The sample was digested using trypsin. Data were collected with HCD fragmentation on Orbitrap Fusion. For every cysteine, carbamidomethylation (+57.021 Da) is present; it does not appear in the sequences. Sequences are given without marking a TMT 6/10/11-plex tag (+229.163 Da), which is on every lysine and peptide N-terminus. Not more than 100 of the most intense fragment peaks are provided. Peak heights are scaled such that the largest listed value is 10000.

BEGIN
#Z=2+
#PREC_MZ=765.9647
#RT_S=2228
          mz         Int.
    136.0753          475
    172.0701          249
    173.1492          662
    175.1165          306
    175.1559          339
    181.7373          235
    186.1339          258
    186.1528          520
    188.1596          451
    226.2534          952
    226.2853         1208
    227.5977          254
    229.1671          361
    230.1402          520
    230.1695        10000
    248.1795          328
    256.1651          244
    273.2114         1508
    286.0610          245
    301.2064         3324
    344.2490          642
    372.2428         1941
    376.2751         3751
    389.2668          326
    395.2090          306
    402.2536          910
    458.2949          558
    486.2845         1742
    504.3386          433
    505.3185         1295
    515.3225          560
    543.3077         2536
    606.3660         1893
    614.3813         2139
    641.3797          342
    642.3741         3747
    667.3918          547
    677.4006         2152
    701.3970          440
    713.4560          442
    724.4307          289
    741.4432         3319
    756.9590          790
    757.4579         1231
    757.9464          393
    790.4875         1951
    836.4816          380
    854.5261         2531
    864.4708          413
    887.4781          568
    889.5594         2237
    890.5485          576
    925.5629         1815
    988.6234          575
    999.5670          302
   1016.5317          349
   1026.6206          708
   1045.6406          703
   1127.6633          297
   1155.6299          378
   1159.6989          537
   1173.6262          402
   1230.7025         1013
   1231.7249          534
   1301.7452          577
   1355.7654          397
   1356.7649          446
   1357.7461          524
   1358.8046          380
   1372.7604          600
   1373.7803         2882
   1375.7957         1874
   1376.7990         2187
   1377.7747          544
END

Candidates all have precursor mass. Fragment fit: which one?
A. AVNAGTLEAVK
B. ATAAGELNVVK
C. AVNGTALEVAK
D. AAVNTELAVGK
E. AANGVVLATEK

E - AANGVVLATEK. A count of matched b and y ions gives 5 for A, 4 for B, 3 for C, 6 for D and 18 for E.

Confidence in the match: 99%
Peak annotations:
172.0701 → internal-NG
230.1695 → tag ion
256.1651 → internal-GVV
273.2114 → a1
301.2064 → b1
344.2490 → a2
372.2428 → b2
376.2751 → y1
458.2949 → a3
486.2845 → b3
505.3185 → y2
543.3077 → b4
606.3660 → y3
614.3813 → a5
642.3741 → b5
677.4006 → y4
741.4432 → b6
756.9590 → p-H2O 2+
757.4579 → p-NH3 2+
790.4875 → y5
854.5261 → b7
889.5594 → y6
925.5629 → b8
988.6234 → y7
1026.6206 → b9
1045.6406 → y8
1159.6989 → y9